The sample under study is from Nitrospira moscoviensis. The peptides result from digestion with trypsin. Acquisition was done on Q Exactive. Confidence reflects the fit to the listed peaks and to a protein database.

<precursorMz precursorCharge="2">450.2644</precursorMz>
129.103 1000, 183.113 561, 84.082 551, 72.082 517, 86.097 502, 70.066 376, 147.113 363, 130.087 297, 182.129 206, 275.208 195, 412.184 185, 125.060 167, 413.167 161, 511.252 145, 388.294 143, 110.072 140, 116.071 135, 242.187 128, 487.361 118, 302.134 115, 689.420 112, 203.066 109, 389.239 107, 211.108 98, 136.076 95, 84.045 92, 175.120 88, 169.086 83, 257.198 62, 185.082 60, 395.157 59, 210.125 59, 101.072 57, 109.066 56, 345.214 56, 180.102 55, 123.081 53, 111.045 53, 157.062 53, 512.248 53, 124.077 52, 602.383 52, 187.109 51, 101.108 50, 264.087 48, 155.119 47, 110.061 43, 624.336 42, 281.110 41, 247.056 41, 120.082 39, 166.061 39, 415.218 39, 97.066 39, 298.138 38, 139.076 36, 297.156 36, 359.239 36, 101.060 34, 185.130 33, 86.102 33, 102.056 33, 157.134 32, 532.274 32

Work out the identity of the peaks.
147.11 = y1; 275.21 = y2; 388.29 = y3; 487.36 = y4; 602.38 = y5; 689.42 = y6; 345.21 = y6^2; 211.11 = b2; 298.14 = b3; 413.17 = b4; 129.10 = y1-H2O; 130.09 = y1-NH3; 257.20 = y2-H2O; 395.16 = b4-H2O; 84.05 = a1; 183.11 = a2; 187.11 = int(VS); 203.07 = int(SD); 242.19 = int(LK); 302.13 = int(VSD); 415.22 = int(SDVL); 72.08 = Imm-V; 84.08 = Imm-K-NH3; 86.10 = Imm-L/I; 101.07 = Imm-Q; 101.11 = Imm-K

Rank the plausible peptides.
#1 [Gln->pyro-Glu]-QVSDVLKK	very strong

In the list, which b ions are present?
b2, b3 and b4.

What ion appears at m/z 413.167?
The ion at m/z 413.167 is b4, corresponding to the first 4 residues (QVSD), charge 1+.

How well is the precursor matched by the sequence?
m/z (calc) = 450.2635; error = +2.1 ppm.

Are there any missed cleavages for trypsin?
Yes, 1; the enzyme did not cut after K7.